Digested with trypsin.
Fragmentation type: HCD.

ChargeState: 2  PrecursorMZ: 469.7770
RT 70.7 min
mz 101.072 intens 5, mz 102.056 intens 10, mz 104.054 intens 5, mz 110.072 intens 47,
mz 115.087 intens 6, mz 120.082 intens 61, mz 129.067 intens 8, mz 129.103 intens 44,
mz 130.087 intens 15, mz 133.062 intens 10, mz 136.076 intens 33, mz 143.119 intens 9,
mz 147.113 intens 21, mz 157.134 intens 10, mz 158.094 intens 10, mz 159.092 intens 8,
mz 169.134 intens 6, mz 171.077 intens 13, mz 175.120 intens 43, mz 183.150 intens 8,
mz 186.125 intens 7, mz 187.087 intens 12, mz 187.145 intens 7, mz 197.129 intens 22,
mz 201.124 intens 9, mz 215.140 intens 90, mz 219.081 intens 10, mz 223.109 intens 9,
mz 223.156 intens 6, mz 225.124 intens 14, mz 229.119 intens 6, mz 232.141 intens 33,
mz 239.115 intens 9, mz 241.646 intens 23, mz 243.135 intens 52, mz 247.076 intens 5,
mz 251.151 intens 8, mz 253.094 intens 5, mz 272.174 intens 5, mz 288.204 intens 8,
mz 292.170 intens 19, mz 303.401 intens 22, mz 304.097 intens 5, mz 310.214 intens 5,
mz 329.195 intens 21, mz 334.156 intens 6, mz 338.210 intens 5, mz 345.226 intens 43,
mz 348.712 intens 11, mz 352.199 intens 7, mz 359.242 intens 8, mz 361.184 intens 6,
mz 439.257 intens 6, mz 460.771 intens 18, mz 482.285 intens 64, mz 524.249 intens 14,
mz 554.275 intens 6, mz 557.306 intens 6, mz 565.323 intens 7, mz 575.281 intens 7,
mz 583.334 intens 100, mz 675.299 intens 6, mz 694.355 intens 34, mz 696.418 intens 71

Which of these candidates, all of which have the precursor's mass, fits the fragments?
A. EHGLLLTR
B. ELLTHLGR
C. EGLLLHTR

Pick B, ELLTHLGR.

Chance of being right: 99%
Annotated peaks:
  102.056 a_1
  110.072 H immonium
  158.094 y_1-NH3
  175.120 y_1
  215.140 a_2
  223.156 HL-CO internal
  225.124 b_2-H2O
  232.141 y_2
  239.115 TH internal
  241.646 y_4++
  243.135 b_2
  251.151 HL internal
  292.170 y_5++
  338.210 b_3-H2O
  345.226 y_3
  348.712 y_6++
  352.199 LTH internal
  439.257 b_4-H2O
  460.771 p-H2O++
  482.285 y_4
  565.323 y_5-H2O
  583.334 y_5
  696.418 y_6